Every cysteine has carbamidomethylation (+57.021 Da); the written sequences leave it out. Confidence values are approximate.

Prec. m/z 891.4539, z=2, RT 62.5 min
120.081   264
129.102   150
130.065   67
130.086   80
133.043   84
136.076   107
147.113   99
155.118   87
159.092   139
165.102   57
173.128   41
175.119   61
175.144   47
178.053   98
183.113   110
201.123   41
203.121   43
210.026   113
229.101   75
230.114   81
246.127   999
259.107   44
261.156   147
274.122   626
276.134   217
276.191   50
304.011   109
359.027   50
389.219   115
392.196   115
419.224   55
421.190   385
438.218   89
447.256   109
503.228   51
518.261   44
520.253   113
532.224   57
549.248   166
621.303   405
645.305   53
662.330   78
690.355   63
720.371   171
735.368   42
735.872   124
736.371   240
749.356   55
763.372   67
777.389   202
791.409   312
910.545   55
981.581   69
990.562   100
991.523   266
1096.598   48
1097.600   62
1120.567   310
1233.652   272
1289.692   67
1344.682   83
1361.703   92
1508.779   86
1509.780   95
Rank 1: CLFQLETVAVTQMNK
Posterior probability: 99%
PTMs: only the fixed ones
Calculated mass: 1780.8852 Da
Cleavages seen: 12 of 14
Species: Homo sapiens
Observed mass: 1780.893 Da
Stretches of unproven order: C1-L2, T7-V8
Identified fragments:
120.081 imm F
129.102 y1-H2O
130.086 y1-NH3
133.043 a1
147.113 y1
173.128 TV-CO internal
183.113 TV-H2O internal
201.123 TV internal
230.114 TQ internal
246.127 a2
261.156 y2
274.122 b2
276.134 FQ internal
389.219 LFQ internal
392.196 y3
421.190 b3
503.228 y4-NH3
518.261 FQLE internal
520.253 y4
532.224 b4-NH3
549.248 b4
621.303 y5
645.305 b5-NH3
662.330 b5
720.371 y6
791.409 y7
991.523 y9
1120.567 y10
1233.652 y11
1344.682 y12-NH3
1361.703 y12
1508.779 y13
1509.780 y13 M+1

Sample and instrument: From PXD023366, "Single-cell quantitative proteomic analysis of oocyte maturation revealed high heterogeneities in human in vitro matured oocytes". Sample origin: Homo sapiens. Conditions of this sample: material: oocyte (single cell); time: metaphase II; treatment: in vivo maturation. Digestion protease: trypsin. Fragmentation was carried out by HCD, with Q Exactive HF as the instrument.